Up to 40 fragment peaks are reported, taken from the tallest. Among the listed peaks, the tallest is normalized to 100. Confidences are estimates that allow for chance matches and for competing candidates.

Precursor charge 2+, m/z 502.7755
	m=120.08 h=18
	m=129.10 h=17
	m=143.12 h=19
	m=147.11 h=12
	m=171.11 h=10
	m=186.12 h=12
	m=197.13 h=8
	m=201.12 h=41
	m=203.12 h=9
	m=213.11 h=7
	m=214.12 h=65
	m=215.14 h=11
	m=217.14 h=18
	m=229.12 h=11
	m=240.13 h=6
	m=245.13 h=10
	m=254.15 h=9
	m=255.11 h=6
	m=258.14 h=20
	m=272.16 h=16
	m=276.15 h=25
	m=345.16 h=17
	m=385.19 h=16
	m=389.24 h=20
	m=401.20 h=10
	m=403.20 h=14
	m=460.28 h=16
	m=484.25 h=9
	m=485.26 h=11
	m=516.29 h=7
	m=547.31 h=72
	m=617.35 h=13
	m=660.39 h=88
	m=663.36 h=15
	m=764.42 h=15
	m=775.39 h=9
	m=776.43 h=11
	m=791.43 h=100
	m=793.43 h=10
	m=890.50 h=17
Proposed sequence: (+43.01)-AVMISAIEK
Confidence: 0.99
Modifications: carbamylation on the N-terminus
Elemental formula: C43H77N11O14S
Calculated monoisotopic mass: 1003.5372 Da
Mass error: -0.8 ppm
Matched intensity: 73%
Bonds covered: 8 of 8
Protein: Splicing factor 3B subunit 3 (SF3B3, Q15393)
Location: 129-137
Taxon: Homo sapiens
Observed mass: 1003.536 Da
Stretches of unproven order: none
Peaks accounted for:
* 129.10 = y1-H2O
* 147.11 = y1
* 186.12 = a2
* 201.12 = internal-IS
* 214.12 = b2
* 217.14 = internal-MI-CO
* 245.13 = internal-MI
* 254.15 = internal-ISA-H2O
* 258.14 = y2-H2O
* 272.16 = internal-ISA
* 276.15 = y2
* 345.16 = b3
* 389.24 = y3
* 401.20 = internal-SAIE
* 403.20 = internal-MISA
* 460.28 = y4
* 547.31 = y5
* 660.39 = y6
* 791.43 = y7
* 890.50 = y8

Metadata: The sample was obtained from Homo sapiens. Conditions of this sample: run type: fraction series; strain: HEK293; material: cells; fraction: 04. Digestion protease: trypsin. Acquired with HCD fragmentation.